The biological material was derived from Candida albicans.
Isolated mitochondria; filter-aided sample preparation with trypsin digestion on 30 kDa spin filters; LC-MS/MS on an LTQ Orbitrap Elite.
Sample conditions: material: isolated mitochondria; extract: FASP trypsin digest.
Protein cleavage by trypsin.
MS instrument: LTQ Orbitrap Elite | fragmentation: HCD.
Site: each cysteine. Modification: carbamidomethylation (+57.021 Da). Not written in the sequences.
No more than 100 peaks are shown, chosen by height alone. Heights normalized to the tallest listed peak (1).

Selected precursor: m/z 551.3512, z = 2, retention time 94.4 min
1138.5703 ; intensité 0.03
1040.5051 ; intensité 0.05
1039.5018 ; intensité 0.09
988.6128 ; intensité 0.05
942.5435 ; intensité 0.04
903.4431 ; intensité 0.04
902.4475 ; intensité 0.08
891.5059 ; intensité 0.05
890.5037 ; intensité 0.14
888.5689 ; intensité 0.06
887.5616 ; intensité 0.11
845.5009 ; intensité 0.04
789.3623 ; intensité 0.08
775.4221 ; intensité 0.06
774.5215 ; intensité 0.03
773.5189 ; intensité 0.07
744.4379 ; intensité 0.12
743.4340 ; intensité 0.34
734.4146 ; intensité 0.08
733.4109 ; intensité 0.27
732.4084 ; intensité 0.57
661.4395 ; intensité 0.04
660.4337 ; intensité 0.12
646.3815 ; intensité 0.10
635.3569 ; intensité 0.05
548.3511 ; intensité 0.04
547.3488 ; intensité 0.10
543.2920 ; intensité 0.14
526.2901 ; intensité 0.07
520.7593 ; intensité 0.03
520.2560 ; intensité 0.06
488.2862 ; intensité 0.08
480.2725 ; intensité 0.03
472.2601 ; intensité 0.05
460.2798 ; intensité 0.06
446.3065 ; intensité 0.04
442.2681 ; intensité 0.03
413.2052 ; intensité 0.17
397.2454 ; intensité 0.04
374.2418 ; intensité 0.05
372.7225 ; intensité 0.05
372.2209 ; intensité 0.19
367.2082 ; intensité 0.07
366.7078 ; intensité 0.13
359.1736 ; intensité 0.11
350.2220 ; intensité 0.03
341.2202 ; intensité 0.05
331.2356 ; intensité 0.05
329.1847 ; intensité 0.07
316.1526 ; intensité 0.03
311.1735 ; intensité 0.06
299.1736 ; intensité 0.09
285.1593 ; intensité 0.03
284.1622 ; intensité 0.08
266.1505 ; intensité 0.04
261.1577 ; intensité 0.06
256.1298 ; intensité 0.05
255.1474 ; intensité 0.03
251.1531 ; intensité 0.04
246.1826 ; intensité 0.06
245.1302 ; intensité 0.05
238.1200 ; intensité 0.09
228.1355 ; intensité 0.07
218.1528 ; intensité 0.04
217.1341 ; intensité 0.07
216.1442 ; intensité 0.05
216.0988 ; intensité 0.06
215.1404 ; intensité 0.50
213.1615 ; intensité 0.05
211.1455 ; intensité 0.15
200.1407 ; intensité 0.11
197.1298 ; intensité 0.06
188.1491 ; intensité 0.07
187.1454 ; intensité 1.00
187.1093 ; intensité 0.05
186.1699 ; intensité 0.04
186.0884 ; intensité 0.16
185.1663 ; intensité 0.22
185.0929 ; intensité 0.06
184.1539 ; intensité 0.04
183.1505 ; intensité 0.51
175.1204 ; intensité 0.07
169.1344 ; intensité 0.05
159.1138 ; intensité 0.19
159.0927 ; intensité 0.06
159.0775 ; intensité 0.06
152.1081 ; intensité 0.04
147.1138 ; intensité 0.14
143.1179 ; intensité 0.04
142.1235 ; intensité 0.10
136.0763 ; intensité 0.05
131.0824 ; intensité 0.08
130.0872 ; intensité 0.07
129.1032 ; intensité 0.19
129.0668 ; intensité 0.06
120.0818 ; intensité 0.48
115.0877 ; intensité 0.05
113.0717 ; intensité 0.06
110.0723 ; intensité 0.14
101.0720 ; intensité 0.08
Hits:
1) LTNLLTTVVK: 0.99
PTMs: none; Formula: C50H92N12O15; Monoisotopic mass: 1100.6805 Da; Mass error: +6.7 ppm; Explained intensity: 29%; Cleavages seen: 7 of 9; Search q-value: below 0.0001; Protein match: Dihydroorotate dehydrogenase (quinone), mitochondrial (URA9, Q874I4); Position in protein: 272-281; Measured neutral mass: 1100.688 Da
Matched peaks:
129.1032 → y1-H2O+
130.0872 → y1-NH3+
147.1138 → y1+
187.1454 → a2+
188.1491 → a2+ iso1
197.1298 → b2-H2O+
215.1404 → b2+
216.1442 → b2+ iso1
246.1826 → y2+
311.1735 → b3-H2O+
329.1847 → b3+
341.2202 → internal NLL
442.2681 → b4+
547.3488 → y5+
548.3511 → y5+ iso1
660.4337 → y6+
661.4395 → y6+ iso1
773.5189 → y7+
774.5215 → y7+ iso1
887.5616 → y8+
888.5689 → y8+ iso1
988.6128 → y9+
Probable co-eluting peptide: GTPLPFNLGGK (2+, m/z 550.81): b2+ 159.0775, b3+ 256.1298, y3+ 261.1577, y4+ 374.2418, y5+ 488.2862, y6+ 635.3569, y7+ 732.4084, y9+ 942.5435